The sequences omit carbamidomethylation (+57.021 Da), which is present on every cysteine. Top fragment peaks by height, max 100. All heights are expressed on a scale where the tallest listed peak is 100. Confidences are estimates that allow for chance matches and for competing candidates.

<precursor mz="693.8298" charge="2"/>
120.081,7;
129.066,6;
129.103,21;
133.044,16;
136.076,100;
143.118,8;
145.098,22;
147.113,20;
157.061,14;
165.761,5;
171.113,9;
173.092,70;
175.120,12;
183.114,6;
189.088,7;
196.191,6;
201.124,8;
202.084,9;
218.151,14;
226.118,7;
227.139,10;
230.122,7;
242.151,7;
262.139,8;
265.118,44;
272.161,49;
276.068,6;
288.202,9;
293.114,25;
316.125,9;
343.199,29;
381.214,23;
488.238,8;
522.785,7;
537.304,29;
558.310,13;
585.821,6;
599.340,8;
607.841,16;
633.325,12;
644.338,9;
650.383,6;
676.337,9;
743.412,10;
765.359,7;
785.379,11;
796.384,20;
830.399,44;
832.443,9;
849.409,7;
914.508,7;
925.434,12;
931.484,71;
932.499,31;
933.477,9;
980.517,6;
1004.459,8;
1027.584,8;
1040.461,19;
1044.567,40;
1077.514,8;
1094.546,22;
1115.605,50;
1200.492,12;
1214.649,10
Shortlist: {"YENSNEIGVYAK": "firm"}
Modifications: none | Molecular formula: C61H91N15O22 | Calculated monoisotopic mass: 1385.6463 Da | Explained intensity: 29% | Backbone bonds with an ion: 7 of 11 | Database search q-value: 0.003 | Residues whose order the peaks leave open: Y1-E2, S4-E6, G8-V9
Fragment matches:
y1-H2O	129.103
imm Y	136.076
y1	147.113
y2-NH3	201.124
y2	218.151
a2	265.118
b2	293.114
internal NSN	316.125
y3	381.214
y5	537.304
y6	650.383
y9	980.517
y10-NH3	1077.514
y10	1094.546

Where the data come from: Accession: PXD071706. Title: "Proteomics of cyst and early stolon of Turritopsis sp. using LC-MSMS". Experimental condition: organism: Turritopsis sp; material: early stolon; treatment: mechanical injury. Enzymatic digestion was performed using trypsin. Run on LTQ Orbitrap, fragmented with HCD.